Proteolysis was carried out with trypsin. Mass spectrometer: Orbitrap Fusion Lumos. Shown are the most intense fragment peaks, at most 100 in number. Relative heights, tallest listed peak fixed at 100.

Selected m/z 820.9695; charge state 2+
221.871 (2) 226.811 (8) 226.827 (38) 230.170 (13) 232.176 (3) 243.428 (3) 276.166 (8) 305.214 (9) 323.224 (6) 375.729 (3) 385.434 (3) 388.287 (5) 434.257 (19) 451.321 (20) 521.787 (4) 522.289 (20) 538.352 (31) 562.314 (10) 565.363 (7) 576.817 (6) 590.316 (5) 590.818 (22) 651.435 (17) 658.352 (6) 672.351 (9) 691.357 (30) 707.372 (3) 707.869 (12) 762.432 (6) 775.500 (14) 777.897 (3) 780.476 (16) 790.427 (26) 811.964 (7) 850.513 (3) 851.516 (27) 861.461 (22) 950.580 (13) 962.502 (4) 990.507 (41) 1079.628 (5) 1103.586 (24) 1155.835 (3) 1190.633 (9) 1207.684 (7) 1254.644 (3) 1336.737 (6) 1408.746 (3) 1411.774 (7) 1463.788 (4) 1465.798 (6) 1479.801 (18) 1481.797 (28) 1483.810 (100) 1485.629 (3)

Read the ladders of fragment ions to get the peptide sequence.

Precursor m/z 820.9695 at 2+ works out to 1639.924 Da neutral mass.

y series, read from the C-terminus, starting from water plus a proton (19.018):
y1 451.321: +432.303 = K(+304.21)
y2 538.352: +87.031 = S
y3 651.435: +113.083 = L/I
y4 780.476: +129.041 = E
y5 851.516: +71.040 = A
y6 950.580: +99.064 = V
y7 1079.628: +129.048 = E
y8 1207.684: +128.056 = Q
Last y -> MH+ (whole peptide): 433.25 = E with the terminal +304.21

b ions read from the N-terminal end; the starting point is a proton (1.007):
b1 434.257: +433.250 = E with the terminal +304.21
b2 562.314: +128.057 = Q
b3 691.357: +129.043 = E
b4 790.427: +99.070 = V
b5 861.461: +71.034 = A
b6 990.507: +129.046 = E
b7 1103.586: +113.079 = L/I
b8 1190.633: +87.047 = S
From the final b ion to the full peptide (MH+, water subtracted): 432.29 = K(+304.21)

Result: (+304.21)-EQEVAEISK(+304.21), 1639.928 Da (calculated). These steps cannot tell L from I.

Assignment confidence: 0.99
Matched peaks: 451.32 (y1), 538.35 (y2), 651.44 (y3), 780.48 (y4), 851.52 (y5), 950.58 (y6), 1079.63 (y7), 1207.68 (y8), 434.26 (b1), 562.31 (b2), 691.36 (b3), 790.43 (b4), 861.46 (b5), 990.51 (b6), 1103.59 (b7), 1190.63 (b8), 762.43 (a4), 811.96 (p-H2O²⁺), 305.21 (whole tag)